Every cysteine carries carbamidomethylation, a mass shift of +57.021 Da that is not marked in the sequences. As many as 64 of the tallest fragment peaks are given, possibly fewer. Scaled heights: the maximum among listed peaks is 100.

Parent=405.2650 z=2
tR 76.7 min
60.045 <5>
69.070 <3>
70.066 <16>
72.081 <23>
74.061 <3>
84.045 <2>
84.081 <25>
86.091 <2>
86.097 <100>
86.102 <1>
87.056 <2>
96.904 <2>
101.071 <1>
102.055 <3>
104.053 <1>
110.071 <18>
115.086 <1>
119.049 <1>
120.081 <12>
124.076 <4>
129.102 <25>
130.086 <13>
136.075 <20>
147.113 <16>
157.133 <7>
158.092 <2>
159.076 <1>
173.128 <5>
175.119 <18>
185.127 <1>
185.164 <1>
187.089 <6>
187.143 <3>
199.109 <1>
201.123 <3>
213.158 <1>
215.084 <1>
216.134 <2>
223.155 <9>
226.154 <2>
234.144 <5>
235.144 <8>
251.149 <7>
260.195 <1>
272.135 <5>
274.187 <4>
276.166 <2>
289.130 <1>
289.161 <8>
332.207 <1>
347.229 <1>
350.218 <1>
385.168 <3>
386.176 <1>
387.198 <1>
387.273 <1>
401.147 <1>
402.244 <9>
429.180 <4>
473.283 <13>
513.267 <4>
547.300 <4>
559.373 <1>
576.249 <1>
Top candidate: HLVISLK
ID confidence: 95%
Molecular formula: C38H68N10O9; Calculated monoisotopic mass: 808.5171 Da; Matched intensity: 57%; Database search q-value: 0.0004; Residues the ladder does not order: H1-L2
Peak annotations: 147.113: y1 +K | 260.195: y2 +L | 347.229: y3 +S | 559.373: y5 +VI | 251.149: b2 +HL | 350.218: b3 +V | 332.207: b6^2 +ISL | 129.102: y1-18 | 130.086: y1-17 | 223.155: a2 | 173.128: internal-IS-28 | 185.164: internal-LV-28 | 201.123: internal-IS | 213.158: internal-LV | 60.045: immonium S | 72.081: immonium V | 84.081: immonium K-17 | 86.097: immonium L/I | 110.071: immonium H

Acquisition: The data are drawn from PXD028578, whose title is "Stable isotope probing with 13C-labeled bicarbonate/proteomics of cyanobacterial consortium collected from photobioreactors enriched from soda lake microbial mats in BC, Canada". Stable isotope probing with 13C-bicarbonate combined with metaproteomics was used to follow carbon transfer from the cyanobacterium Candidatus Phormidium alkaliphilum to heterotrophic members of an alkaliphilic soda-lake consortium. Cultures from a stirred photobioreactor received 2% 13C bicarbonate under a 16:8 h light:dark cycle. Samples were taken initially and at the end of each day and night over two days. Proteins were subjected to digestion with trypsin. The fragmentation method was HCD, and the measurements were made on Q Exactive.